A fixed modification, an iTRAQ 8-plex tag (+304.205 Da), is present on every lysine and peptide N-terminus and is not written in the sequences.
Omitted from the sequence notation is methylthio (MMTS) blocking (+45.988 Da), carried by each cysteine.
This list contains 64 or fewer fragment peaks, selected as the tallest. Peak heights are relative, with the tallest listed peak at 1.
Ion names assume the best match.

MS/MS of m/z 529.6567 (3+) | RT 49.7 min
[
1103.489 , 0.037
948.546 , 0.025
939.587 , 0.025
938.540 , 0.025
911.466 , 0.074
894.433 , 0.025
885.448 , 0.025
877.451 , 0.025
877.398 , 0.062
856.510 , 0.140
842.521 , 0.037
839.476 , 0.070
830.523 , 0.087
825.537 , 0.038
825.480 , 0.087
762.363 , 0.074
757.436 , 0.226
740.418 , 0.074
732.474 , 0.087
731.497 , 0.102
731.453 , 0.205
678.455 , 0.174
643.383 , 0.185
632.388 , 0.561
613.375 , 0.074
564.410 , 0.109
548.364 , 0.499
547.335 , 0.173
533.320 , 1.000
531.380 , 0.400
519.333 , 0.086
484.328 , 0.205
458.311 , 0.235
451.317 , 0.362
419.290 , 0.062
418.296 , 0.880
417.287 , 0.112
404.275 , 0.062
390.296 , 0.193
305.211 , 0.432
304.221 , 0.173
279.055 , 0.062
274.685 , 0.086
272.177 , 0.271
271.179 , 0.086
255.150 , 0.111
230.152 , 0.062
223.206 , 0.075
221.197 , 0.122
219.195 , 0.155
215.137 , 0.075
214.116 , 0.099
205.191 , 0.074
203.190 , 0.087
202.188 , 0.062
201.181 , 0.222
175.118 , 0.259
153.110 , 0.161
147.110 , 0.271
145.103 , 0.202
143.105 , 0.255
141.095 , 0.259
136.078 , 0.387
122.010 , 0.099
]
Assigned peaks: 175.118 y1 | 458.311 y4 | 643.383 y6 | 757.436 y7 | 856.510 y8 | 418.296 b1 | 533.320 b2 | 632.388 b3 | 731.453 b4 | 830.523 b5 | 271.179 y2-NH3 | 740.418 y7-NH3 | 839.476 y8-NH3 | 938.540 y9-NH3 | 390.296 a1 | 305.211 tag ion
Best candidate: IDVVVNNAGILR
Reliability: confident
Modified residues: only the fixed ones; Precursor error: +1.5 ppm; From protein: Peroxisomal multifunctional enzyme type 2 (HSD17B4, P51659); Location: 93-104; Residues the ladder does not order: N7-A8, G9-L11

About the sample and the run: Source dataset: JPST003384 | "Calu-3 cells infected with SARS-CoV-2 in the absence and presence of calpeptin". Taxon: Homo sapiens. Conditions of this sample: strain: Calu-3; material: cells. The peptides come from proteins digested with trypsin. The instrument was TripleTOF 5600.